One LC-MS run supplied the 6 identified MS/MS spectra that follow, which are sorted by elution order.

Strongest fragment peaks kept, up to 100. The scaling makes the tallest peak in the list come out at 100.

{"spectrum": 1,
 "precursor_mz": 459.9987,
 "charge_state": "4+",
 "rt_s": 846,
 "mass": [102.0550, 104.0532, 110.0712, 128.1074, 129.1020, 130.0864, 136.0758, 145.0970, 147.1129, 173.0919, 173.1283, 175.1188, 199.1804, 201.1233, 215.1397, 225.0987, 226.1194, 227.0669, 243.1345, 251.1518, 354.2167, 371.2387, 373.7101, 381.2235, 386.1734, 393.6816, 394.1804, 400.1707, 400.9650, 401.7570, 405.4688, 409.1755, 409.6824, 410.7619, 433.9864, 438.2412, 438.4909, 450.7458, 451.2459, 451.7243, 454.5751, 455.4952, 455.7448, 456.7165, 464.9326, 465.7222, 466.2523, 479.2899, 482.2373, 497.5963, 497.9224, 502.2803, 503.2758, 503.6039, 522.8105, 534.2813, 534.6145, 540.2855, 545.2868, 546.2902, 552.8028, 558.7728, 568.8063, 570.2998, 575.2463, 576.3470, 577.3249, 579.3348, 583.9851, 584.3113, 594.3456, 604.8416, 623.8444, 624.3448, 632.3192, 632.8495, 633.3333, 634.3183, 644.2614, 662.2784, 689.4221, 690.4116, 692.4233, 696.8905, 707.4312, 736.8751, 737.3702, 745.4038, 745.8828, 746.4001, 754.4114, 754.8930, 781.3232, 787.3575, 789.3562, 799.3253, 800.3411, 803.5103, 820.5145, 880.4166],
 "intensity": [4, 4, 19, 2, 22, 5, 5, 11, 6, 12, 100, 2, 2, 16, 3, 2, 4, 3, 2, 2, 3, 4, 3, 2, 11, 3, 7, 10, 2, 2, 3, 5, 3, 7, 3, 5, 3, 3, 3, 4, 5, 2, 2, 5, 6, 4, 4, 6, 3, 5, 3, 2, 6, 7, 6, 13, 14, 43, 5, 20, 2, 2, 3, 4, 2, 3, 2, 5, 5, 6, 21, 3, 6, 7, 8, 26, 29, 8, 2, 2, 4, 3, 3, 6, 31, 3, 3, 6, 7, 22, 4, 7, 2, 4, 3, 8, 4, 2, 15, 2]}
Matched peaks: a_2 = 173.1283, y_6 = 707.4312, y_11^2 = 632.8495, y_1-H2O = 129.1020, y_5 = 594.3456, y_14^3 = 546.2902, imm. H = 110.0712, b_2 = 201.1233, y_7 = 820.5145, y_7^2 = 410.7619, y_11-H2O^2 13C = 624.3448, y_12^3 = 464.9326, y_9^2 = 522.8105, y_13-H2O^2 = 745.4038, y_11-H2O^2 = 623.8444, y_1 = 147.1129, y_8^2 = 479.2899, y_13^3 = 503.2758, y_12^2 = 696.8905, y_15^4 = 438.2412, y_1-NH3 = 130.0864, imm. Y = 136.0758, y_15^3 = 583.9851, imm. E = 102.0550, y_13^2 = 754.4114, y_6-NH3 = 690.4116, y_15^4 13C = 438.4909, y_6^2 = 354.2167, internal LE-CO = 215.1397, parent-NH3^4 = 455.7448, internal SH = 225.0987, y_5-NH3 = 577.3249, y_3 = 381.2235, parent-H2O^4 = 455.4952, internal HL = 251.1518, internal LE = 243.1345
Candidate: SLEDKGYSHLIGRPHK [secure]
Elemental formula: C81H129N25O24 | Monoisotopic mass: 1835.9642 Da | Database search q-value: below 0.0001 | Protein's organism: Akkermansia muciniphila | Residues the ladder does not order: G6-Y7, G12-R13, P14-H15

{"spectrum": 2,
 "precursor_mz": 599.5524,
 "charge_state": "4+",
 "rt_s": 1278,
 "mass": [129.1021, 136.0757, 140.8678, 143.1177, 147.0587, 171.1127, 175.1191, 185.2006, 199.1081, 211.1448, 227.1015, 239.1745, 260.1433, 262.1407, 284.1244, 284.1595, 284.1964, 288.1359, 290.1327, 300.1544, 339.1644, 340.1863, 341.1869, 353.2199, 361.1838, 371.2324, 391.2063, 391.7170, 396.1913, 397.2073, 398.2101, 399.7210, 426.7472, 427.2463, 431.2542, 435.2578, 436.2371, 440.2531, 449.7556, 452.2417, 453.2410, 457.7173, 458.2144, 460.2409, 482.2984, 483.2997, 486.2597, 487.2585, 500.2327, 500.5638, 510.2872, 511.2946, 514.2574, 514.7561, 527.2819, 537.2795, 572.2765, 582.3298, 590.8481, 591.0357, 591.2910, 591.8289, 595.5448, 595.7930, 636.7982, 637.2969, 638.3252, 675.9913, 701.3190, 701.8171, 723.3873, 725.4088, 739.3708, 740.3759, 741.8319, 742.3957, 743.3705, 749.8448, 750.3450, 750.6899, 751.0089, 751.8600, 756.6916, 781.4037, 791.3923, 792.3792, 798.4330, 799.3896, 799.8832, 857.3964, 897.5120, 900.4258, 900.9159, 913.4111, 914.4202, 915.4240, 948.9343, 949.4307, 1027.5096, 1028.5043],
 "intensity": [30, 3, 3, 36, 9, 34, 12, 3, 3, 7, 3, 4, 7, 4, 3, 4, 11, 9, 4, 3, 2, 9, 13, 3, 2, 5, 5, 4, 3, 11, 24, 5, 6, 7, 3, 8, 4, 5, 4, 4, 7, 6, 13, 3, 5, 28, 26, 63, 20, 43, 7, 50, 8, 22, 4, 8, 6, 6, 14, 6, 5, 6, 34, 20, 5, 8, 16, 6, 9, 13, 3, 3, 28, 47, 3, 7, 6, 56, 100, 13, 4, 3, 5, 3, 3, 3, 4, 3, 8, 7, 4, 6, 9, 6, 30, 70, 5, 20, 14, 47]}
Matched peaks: y_11^2 13C = 750.3450, y_11^2 = 749.8448, y_11^3 = 500.2327, y_10^2 13C = 701.8171, y_1 = 175.1191, y_10^2 = 701.3190, y_5 = 743.3705, y_8^2 = 572.2765, b_4-NH3 = 482.2984, y_15^2 = 948.9343, b_7-NH3^2 = 391.2063, y_9^2 = 636.7982, b_3 = 371.2324, b_8-H2O^2 = 440.2531, b_7^2 = 399.7210, b_7 = 798.4330, b_8 = 897.5120, imm. Y = 136.0757, b_3-H2O = 353.2199, b_7-NH3 = 781.4037
Candidate: KEIKPSDVPEEERDYYLER [probable]
Elemental formula: C105H163N27O37 | Monoisotopic mass: 2394.1703 Da | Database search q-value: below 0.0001 | Protein's organism: Akkermansia muciniphila | Residues the ladder does not order: K1-I3, P5-D7, E12-D14, Y15-E18

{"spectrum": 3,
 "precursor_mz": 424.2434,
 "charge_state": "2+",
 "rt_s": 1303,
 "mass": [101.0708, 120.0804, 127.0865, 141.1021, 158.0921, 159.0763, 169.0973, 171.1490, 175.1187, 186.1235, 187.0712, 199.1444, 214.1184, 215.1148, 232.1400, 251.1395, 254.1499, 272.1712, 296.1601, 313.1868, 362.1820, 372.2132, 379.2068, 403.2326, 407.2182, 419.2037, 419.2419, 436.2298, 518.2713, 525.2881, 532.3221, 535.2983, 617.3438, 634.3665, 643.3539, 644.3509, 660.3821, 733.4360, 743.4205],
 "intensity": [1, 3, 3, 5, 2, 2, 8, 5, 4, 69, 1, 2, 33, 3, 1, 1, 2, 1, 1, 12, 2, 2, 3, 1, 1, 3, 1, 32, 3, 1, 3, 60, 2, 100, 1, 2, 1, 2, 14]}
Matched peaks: y_6 = 634.3665, a_2 = 186.1235, y_5 = 535.2983, b_2 = 214.1184, y_4 = 436.2298, b_3 = 313.1868, internal VV-CO = 171.1490, y_1 = 175.1187, y_2-NH3 = 215.1148, imm. F = 120.0804, y_4-NH3 = 419.2037, y_5-NH3 = 518.2713, y_3 = 379.2068, y_3-NH3 = 362.1820, internal VV = 199.1444, y_6-NH3 = 617.3438, y_7 = 733.4360, y_1-NH3 = 158.0921, y_2 = 232.1400, b_3-NH3 = 296.1601, internal VVGF = 403.2326
Candidate: NVVVGFGR [secure]
Elemental formula: C38H62N12O10 | Monoisotopic mass: 846.4712 Da | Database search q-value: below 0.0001 | Protein's organism: Akkermansia muciniphila | Residues the ladder does not order: none

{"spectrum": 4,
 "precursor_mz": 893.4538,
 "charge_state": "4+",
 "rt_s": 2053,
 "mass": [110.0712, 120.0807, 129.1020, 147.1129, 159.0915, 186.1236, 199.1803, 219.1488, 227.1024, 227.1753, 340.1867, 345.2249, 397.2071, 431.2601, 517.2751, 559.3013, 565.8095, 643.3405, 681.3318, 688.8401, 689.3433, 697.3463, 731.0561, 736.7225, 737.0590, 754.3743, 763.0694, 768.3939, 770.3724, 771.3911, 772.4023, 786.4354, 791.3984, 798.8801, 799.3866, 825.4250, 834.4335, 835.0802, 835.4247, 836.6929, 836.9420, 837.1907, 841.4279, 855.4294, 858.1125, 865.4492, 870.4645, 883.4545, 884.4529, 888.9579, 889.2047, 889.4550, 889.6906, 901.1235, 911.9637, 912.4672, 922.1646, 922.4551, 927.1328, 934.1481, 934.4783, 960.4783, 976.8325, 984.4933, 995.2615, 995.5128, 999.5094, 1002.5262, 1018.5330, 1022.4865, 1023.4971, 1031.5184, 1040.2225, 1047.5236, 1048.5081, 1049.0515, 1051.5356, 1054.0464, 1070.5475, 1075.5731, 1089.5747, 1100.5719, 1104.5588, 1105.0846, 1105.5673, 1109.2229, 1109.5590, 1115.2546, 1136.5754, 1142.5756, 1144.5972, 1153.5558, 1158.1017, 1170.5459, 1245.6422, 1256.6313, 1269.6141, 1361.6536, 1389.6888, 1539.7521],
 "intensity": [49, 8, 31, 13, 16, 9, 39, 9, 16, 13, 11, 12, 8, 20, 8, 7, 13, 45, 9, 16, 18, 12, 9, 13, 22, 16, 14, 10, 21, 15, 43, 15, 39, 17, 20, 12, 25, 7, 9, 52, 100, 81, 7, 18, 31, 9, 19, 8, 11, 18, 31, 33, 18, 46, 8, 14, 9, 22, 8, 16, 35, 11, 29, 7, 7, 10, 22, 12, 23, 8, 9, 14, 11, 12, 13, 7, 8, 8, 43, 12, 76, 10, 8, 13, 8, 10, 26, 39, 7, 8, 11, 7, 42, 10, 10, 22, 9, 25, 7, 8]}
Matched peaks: b_20^2 = 1089.5747, imm. H = 110.0712, b_24^3 = 901.1235, y_6 = 643.3405, y_10 = 1070.5475, b_21^3 = 772.4023, b_21^2 = 1158.1017, a_2 = 199.1803, b_25^3 13C = 934.4783, parent-NH3^4 13C = 889.4550, y_1-H2O = 129.1020, b_23^3 = 858.1125, parent-NH3^4 = 889.2047, b_26^3 = 976.8325, b_30^3 13C = 1109.5590, b_22^3 = 834.4335, b_18^2 = 1018.5330, y_9 = 999.5094, y_11 = 1256.6313, y_4 = 431.2601, y_8 = 870.4645, y_12-NH3^2 13C = 689.3433, parent-H2O^4 = 888.9579, y_12-NH3^2 = 688.8401, b_25^3 = 934.1481, imm. W = 159.0915, y_7-NH3 = 754.3743, y_7 = 771.3911, y_1 = 147.1129, b_2 = 227.1753, b_28^3 = 1047.5236, y_12^2 = 697.3463, y_14^2 = 768.3939, b_30^3 = 1109.2229, b_19^2 = 1054.0464, imm. F = 120.0807, b_9-H2O^2 = 517.2751, y_21^2 = 1153.5558
Candidate: ILYRGEAFTLTGNSLRQDAAHWAEVQPDGQVK [probable]
Elemental formula: C158H244N46O49 | Monoisotopic mass: 3569.8015 Da | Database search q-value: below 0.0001 | Protein's organism: Akkermansia muciniphila | Residues the ladder does not order: Y3-T11, G12-D18, P27-D28, G29-Q30

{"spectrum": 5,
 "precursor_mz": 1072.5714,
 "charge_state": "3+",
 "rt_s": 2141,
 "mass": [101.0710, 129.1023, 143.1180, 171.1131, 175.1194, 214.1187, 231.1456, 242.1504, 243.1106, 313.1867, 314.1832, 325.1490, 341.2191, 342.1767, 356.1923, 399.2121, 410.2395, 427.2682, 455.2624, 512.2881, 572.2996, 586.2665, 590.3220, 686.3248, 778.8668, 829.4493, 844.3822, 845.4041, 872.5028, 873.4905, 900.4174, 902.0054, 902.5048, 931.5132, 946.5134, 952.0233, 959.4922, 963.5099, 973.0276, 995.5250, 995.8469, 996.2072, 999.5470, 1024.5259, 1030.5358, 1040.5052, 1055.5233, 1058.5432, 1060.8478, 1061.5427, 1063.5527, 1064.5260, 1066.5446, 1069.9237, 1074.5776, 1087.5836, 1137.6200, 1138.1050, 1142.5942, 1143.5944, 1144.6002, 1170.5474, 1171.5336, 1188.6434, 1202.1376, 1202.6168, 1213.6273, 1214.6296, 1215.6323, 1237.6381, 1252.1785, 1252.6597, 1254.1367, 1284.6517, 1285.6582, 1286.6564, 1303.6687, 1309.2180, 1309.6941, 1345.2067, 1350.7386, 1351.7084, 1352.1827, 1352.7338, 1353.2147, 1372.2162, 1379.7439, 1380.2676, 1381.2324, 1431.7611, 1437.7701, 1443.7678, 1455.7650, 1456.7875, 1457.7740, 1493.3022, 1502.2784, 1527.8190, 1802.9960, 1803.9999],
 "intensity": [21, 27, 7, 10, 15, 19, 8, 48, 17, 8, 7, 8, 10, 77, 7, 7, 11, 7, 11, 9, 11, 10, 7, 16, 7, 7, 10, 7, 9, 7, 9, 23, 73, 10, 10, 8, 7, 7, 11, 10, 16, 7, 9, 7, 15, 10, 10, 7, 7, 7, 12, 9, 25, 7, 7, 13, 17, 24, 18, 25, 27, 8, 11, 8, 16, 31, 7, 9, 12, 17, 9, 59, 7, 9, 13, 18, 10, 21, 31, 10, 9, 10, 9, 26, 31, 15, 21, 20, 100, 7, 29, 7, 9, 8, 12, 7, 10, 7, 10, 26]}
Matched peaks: y_25^2 = 1381.2324, b_3 = 342.1767, y_22^2 = 1252.6597, y_26^2 = 1437.7701, y_24^2 = 1352.7338, parent-H2O^3 = 1066.5446, y_23^2 = 1309.2180, imm. Q = 101.0710, b_2 = 214.1187, y_11-NH3 = 1286.6564, y_20^2 = 1137.6200, y_21^2 = 1202.1376, y_1 = 175.1194, y_18^2 = 1030.5358, y_25-H2O^2 = 1372.2162, y_11-H2O = 1285.6582, y_17^2 = 973.0276, b_4 = 455.2624, y_8 = 946.5134, y_11 = 1303.6687, b_5 = 512.2881, b_3-NH3 = 325.1490, y_10 = 1188.6434, y_5^2 = 313.1867, internal NQI = 356.1923, a_3 = 314.1832, y_12 = 1431.7611, b_27-H2O^2 = 1443.7678, y_27-NH3^2 = 1493.3022, a_4 = 427.2682, y_3 = 399.2121
Candidate: VNQIGSLTETLDTVELAKDNKYSAIISHR [secure]
Elemental formula: C139H231N39O48 | Monoisotopic mass: 3214.6834 Da | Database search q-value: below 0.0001 | Residues the ladder does not order: V1-N2, T10-L11, T13-A17, N20-K21, Y22-A24, S27-H28

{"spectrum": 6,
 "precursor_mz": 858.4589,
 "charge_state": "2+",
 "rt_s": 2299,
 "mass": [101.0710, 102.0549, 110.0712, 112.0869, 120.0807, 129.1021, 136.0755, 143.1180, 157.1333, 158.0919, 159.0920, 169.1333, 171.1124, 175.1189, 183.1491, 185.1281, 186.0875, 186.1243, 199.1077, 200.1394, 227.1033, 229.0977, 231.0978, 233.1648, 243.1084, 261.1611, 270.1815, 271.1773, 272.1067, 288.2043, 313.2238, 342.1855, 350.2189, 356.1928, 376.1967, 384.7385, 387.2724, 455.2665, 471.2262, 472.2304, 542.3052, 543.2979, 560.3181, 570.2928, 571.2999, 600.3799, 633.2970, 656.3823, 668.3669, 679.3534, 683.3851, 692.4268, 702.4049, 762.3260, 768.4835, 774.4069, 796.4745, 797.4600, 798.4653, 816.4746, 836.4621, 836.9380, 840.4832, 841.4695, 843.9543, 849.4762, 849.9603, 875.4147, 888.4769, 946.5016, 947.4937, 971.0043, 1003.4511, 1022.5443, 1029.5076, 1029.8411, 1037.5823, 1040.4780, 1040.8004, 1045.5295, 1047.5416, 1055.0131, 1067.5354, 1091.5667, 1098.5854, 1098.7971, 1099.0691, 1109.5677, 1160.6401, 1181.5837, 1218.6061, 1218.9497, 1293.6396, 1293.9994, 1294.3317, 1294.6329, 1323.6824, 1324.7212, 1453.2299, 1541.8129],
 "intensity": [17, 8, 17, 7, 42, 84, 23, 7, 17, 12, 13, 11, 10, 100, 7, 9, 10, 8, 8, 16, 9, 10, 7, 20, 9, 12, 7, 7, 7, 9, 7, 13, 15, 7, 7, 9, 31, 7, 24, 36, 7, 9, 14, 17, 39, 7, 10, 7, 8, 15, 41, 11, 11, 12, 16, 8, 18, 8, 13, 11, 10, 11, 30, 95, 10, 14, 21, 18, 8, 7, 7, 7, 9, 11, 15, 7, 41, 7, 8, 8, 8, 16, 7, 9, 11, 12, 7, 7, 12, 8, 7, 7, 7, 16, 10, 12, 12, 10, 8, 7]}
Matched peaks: y_1 = 175.1189, imm. F = 120.0807, y_9 = 1037.5823, imm. Y = 136.0755, parent-NH3^2 = 849.9603, imm. Q = 101.0710, b_6 = 679.3534, parent-H2O^2 = 849.4762, b_12 = 1323.6824, b_11 = 1160.6401, y_1-NH3 = 158.0919, y_12^2 = 702.4049, b_10 = 1047.5416, imm. R-NH3 = 112.0869, y_3-NH3 = 376.1967, b_9 = 946.5016, b_14 = 1541.8129
Candidate: [-17.0265]-QNSPLRPGITLYFAR [probable]
Elemental formula: C79H122N22O21 | Monoisotopic mass: 1714.9155 Da | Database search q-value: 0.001 | Protein's organism: Akkermansia muciniphila | Residues the ladder does not order: Q1-S3, P4-R6, P7-I9, F13-A14

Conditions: The analysed material came from Akkermansia muciniphila ATCC BAA-835. Sample conditions: strain: MucT (ATCC BAA-835); material: cells; medium: basal medium; treatment: vehicle control; time: 21 h. Protease for the digest: trypsin. The fragmentation method was HCD, and the measurements were made on Orbitrap Exploris 480.